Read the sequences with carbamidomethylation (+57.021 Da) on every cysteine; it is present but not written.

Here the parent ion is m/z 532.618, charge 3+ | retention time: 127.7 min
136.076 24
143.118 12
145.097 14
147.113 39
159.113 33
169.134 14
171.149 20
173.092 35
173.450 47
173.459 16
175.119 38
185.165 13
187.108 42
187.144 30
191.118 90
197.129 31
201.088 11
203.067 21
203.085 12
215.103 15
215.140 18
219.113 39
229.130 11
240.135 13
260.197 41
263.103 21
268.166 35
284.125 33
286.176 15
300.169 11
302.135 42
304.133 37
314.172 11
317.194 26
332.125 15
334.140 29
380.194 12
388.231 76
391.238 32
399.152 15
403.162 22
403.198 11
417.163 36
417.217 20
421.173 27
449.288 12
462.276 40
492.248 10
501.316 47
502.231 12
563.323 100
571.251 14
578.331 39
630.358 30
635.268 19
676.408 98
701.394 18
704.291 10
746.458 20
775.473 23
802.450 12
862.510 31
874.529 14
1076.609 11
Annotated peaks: 147.113 [y1 +K], 260.197 [y2 +L], 391.238 [y3 +M], 462.276 [y4 +A], 563.323 [y5 +T], 676.408 [y6 +I], 775.473 [y7 +V], 862.510 [y8 +S], 1076.609 [y10 +DV], 219.113 [b2 +AF], 334.140 [b3 +D], 421.173 [b4 +S], 635.268 [b6 +VD], 403.162 [b4-H2O], 502.231 [b5-H2O], 191.118 [a2], 268.166 [int. VSV-H2O], 284.125 [int. DSV-H2O], 286.176 [int. VSV], 302.135 [int. DSV], 304.133 [int. TAM], 314.172 [int. VDV], 417.163 [int. DSVD], 417.217 [int. ITAM]
Possible identities:
1. AFDSVDVSVITAMLK (confident, 99%)
PTMs: none | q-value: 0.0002 | Species: Fusobacterium nucleatum | Stretches of unproven order: A1-F2

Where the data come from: Sample source (organism): Fusobacterium nucleatum subsp. nucleatum ATCC 23726. The sample: strain: ATCC 23726; material: cells; genome: NZ_CP028109.1. Enzyme: trypsin. Instrument: Orbitrap Fusion (fragmentation by HCD).